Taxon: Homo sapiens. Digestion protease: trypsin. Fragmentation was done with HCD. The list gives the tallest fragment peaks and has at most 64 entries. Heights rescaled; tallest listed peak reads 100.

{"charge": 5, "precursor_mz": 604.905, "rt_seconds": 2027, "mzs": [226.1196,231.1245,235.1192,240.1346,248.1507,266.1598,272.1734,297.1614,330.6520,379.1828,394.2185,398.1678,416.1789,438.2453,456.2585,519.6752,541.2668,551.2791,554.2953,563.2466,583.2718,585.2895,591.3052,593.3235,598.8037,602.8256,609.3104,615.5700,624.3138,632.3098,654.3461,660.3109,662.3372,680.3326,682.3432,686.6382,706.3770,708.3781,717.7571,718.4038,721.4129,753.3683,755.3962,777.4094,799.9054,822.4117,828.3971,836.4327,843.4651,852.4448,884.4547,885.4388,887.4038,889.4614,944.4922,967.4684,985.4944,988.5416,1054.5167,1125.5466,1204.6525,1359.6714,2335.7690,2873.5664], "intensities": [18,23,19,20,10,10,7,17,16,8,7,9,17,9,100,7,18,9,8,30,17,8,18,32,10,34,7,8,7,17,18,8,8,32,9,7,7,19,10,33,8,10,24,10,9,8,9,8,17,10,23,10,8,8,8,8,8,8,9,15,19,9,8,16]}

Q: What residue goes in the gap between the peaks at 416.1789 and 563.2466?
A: Gap 147.0677: phenylalanine (F), residue mass 147.0684.

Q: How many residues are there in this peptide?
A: It has 28 residues.

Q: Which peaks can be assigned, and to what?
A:
y2 272.17
y4 456.26
y5 593.32
y5²⁺ 297.16
y6 721.41
y7 836.43
y8 967.47
y9 1054.52
y10 1125.55
y12 1359.67
y12²⁺ 680.33
y21³⁺ 755.40
b4 416.18
b5 563.25
b6 660.31
b6²⁺ 330.65
b7²⁺ 379.18
b8 828.40
y4-H2O 438.25
y14-NH3²⁺ 799.91
b4-H2O 398.17
b16-H2O²⁺ 822.41
a6 632.31
internal PH 235.12
internal PAA 240.13
internal KH 266.16
internal HQK 394.22

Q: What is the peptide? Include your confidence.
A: GDKDFPPAAAQVAHQKPHASMDKHPSPR (secure)

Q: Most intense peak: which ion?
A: m/z 456.2585 is identified as y4, representing the last 4 residues (PSPR), charge 1+.